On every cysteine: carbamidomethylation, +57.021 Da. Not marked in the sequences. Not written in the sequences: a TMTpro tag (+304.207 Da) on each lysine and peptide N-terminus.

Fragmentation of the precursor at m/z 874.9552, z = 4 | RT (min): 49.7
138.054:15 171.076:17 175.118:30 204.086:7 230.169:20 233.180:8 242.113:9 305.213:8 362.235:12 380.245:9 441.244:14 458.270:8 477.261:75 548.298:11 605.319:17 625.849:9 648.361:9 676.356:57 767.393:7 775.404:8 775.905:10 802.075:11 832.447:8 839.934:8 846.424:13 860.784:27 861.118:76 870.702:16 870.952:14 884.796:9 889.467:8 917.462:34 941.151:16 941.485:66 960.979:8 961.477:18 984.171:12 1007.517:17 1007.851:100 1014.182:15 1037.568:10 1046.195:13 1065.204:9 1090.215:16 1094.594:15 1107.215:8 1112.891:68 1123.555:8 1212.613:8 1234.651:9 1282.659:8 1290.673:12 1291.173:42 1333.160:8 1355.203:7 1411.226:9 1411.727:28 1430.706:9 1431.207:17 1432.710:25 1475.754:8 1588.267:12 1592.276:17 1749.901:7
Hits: none found
Precursor neutral mass: 3495.792 Da

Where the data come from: Species of origin: Homo sapiens. Digestion: trypsin. These are HCD spectra acquired on Orbitrap Exploris 480.